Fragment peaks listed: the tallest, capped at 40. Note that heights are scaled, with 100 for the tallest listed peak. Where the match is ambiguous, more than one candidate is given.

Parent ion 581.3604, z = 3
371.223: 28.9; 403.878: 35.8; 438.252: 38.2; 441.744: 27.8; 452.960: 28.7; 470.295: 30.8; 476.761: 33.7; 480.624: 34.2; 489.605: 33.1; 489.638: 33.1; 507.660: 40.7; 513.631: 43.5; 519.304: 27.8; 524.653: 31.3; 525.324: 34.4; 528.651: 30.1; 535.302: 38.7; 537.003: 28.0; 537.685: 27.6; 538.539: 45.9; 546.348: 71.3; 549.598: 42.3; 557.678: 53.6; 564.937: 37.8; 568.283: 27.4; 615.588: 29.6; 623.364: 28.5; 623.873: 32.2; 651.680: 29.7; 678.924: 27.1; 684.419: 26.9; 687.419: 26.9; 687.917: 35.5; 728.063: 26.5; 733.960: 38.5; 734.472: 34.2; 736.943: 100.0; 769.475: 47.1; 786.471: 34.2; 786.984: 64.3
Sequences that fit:
  AVVVKKIETRDGKLVS	90%
Mods: none; Explained intensity: 27%; Bonds covered: 7 of 15; Protein's organism: Mus musculus; Observed mass: 1741.059 Da; Order taken from the database: K6-E8, T9-L14, V15-S16
Matched peaks: 438.25 -> y8++; 623.36 -> y11++; 687.42 -> y12++; 736.94 -> y13++; 786.47 -> y14++; 524.65 -> y14+++; 557.68 -> y15+++; 769.48 -> b14++; 687.92 -> y12++ 13C

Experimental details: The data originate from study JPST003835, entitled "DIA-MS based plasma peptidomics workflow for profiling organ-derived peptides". The specimen is from Mus musculus. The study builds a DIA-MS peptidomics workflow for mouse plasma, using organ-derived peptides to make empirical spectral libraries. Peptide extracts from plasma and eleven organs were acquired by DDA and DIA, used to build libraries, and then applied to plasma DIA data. The sample: material: liver; extract: endogenous peptide extract. Protease digestion: not performed. Instrument = timsTOF HT.